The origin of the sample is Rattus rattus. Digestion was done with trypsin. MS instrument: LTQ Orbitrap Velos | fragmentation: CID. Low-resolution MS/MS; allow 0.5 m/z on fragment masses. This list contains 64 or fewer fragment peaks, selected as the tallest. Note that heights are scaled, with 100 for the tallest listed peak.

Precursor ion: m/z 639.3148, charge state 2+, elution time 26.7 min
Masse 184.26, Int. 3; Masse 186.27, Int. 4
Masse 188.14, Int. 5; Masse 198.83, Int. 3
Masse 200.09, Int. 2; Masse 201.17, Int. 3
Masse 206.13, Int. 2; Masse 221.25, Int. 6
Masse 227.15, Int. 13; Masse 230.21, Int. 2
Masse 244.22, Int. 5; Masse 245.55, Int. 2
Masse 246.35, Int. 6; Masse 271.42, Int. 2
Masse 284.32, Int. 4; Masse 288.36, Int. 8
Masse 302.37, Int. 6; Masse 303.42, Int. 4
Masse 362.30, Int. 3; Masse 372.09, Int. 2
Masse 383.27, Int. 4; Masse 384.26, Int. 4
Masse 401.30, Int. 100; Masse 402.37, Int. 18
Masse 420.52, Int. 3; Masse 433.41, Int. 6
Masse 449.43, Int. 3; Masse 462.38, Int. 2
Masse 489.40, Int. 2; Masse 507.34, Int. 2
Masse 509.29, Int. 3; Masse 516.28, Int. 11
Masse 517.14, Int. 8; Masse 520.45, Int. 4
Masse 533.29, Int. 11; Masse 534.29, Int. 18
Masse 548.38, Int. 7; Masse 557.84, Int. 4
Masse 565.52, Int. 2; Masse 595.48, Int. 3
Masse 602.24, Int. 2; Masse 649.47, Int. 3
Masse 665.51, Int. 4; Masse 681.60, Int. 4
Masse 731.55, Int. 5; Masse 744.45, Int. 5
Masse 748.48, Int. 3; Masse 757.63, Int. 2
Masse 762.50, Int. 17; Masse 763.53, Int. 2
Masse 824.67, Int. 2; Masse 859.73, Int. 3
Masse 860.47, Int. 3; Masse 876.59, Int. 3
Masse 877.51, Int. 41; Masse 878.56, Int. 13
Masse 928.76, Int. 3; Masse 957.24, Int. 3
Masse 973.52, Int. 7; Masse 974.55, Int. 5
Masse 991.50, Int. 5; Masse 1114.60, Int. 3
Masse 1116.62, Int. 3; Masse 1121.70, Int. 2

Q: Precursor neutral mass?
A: 1276.615 Da. Working: subtract the proton mass 1.00728 from the m/z, then multiply by 2.

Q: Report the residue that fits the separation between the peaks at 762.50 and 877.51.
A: The spacing comes out at 115.01. That corresponds to aspartate (D), residue mass 115.03.

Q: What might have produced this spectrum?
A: {"(+304.21)-NDLDDPER": "98%"}

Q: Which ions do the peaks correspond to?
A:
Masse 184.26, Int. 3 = unknown; Masse 186.27, Int. 4 = unknown
Masse 188.14, Int. 5 = unknown; Masse 198.83, Int. 3 = unknown
Masse 200.09, Int. 2 = unknown; Masse 201.17, Int. 3 = unknown
Masse 206.13, Int. 2 = unknown; Masse 221.25, Int. 6 = unknown
Masse 227.15, Int. 13 = unknown; Masse 230.21, Int. 2 = unknown
Masse 244.22, Int. 5 = unknown; Masse 245.55, Int. 2 = unknown
Masse 246.35, Int. 6 = unknown; Masse 271.42, Int. 2 = unknown
Masse 284.32, Int. 4 = unknown; Masse 288.36, Int. 8 = unknown
Masse 302.37, Int. 6 = unknown; Masse 303.42, Int. 4 = unknown
Masse 362.30, Int. 3 = unknown; Masse 372.09, Int. 2 = unknown
Masse 383.27, Int. 4 = y3-H2O; Masse 384.26, Int. 4 = y3-NH3
Masse 401.30, Int. 100 = y3; Masse 402.37, Int. 18 = y3+i
Masse 420.52, Int. 3 = unknown; Masse 433.41, Int. 6 = unknown
Masse 449.43, Int. 3 = unknown; Masse 462.38, Int. 2 = unknown
Masse 489.40, Int. 2 = unknown; Masse 507.34, Int. 2 = unknown
Masse 509.29, Int. 3 = unknown; Masse 516.28, Int. 11 = y4
Masse 517.14, Int. 8 = unknown; Masse 520.45, Int. 4 = unknown
Masse 533.29, Int. 11 = unknown; Masse 534.29, Int. 18 = b2
Masse 548.38, Int. 7 = unknown; Masse 557.84, Int. 4 = unknown
Masse 565.52, Int. 2 = unknown; Masse 595.48, Int. 3 = unknown
Masse 602.24, Int. 2 = unknown; Masse 649.47, Int. 3 = unknown
Masse 665.51, Int. 4 = unknown; Masse 681.60, Int. 4 = unknown
Masse 731.55, Int. 5 = unknown; Masse 744.45, Int. 5 = unknown
Masse 748.48, Int. 3 = unknown; Masse 757.63, Int. 2 = unknown
Masse 762.50, Int. 17 = b4; Masse 763.53, Int. 2 = b4+i
Masse 824.67, Int. 2 = unknown; Masse 859.73, Int. 3 = unknown
Masse 860.47, Int. 3 = b5-NH3; Masse 876.59, Int. 3 = unknown
Masse 877.51, Int. 41 = b5; Masse 878.56, Int. 13 = b5+i
Masse 928.76, Int. 3 = unknown; Masse 957.24, Int. 3 = unknown
Masse 973.52, Int. 7 = unknown; Masse 974.55, Int. 5 = unknown
Masse 991.50, Int. 5 = unknown; Masse 1114.60, Int. 3 = unknown
Masse 1116.62, Int. 3 = unknown; Masse 1121.70, Int. 2 = unknown

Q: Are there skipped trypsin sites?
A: None were missed.

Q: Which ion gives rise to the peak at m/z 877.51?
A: m/z 877.51 is identified as b5, representing the first 5 residues (NDLDD), charge 1+.

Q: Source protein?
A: Splicing factor 3B subunit 3 (Sf3b3, E9PT66, Rattus norvegicus), residues 276 to 283.

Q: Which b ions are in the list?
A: b2, b4 and b5.